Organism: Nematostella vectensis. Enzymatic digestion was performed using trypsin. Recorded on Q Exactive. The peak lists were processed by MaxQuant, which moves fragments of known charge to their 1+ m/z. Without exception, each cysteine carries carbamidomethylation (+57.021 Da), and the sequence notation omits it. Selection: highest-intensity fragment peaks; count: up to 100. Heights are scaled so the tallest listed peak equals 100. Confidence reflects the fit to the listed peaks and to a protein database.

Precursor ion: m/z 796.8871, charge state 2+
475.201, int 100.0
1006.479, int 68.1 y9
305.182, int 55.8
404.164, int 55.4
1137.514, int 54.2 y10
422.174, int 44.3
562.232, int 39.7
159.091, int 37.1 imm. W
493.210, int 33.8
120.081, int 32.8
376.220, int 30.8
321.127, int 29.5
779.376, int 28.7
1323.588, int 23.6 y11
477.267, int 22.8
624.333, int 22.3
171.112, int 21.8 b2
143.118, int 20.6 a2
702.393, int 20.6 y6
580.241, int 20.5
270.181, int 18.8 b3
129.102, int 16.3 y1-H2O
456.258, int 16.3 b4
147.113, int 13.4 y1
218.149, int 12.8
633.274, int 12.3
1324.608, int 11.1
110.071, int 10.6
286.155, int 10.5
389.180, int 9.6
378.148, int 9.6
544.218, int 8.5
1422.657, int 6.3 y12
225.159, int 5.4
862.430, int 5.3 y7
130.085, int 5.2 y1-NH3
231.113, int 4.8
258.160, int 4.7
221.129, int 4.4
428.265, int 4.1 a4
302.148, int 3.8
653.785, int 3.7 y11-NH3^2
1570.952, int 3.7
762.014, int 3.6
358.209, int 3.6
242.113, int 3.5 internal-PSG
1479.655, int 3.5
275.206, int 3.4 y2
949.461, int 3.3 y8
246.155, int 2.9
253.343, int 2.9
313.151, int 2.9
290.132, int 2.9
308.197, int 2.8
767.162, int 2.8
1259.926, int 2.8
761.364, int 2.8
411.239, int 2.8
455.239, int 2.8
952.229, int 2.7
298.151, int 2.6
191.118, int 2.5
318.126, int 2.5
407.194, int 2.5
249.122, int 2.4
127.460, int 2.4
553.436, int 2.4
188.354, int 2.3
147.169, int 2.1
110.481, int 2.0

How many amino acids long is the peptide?
14 amino acid residues.

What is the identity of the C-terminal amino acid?
K = lysine.

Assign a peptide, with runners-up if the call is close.
GIVWMGSCPSGWKK
ID confidence: very high, 99%

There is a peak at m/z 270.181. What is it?
At m/z 270.181: b3, corresponding to the first 3 residues (GIV), charge 1+.

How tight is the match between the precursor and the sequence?
The m/z should be 796.8892 in theory, so the error is -2.7 ppm.

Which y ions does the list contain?
y1, y2, y6, y7, y8, y9, y10, y11 and y12.

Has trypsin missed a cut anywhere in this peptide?
Missed after K13; count 1.